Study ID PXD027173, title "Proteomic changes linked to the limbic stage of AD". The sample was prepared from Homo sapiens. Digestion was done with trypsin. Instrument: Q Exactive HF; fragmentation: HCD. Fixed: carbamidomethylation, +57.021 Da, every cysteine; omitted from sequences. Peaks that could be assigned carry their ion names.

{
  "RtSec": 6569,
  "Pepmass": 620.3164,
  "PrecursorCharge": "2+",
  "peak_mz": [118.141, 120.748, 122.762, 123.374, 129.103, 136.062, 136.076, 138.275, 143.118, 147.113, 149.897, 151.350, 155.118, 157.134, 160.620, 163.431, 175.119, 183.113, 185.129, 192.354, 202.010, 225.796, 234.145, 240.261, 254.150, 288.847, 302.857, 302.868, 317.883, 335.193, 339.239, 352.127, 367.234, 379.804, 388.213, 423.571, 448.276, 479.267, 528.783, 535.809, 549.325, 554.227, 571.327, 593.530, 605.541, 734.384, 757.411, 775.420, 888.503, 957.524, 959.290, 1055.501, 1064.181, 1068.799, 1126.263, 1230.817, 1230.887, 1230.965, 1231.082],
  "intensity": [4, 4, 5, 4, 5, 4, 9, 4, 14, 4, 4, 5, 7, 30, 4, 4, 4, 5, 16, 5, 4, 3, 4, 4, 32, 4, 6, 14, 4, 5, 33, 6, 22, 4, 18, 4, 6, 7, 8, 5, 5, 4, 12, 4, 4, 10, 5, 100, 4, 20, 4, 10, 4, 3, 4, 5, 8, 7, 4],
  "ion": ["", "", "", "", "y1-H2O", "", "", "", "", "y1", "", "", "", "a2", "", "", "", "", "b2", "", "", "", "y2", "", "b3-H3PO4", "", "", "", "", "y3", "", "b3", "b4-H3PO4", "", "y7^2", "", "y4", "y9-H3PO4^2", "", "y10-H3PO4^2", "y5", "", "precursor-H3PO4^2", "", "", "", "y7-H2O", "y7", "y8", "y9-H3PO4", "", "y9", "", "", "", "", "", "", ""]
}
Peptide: ALS(+79.97)LPETLTSK
Posterior probability: 99%
Molecular formula: C51H91N12O21P; Monoisotopic mass: 1238.6159 Da; Share of listed intensity explained: 58%; Bond coverage: 8 of 10; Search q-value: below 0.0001; Organism: Homo sapiens; Order not fixed by the main ion series: A1-L2, P5-E6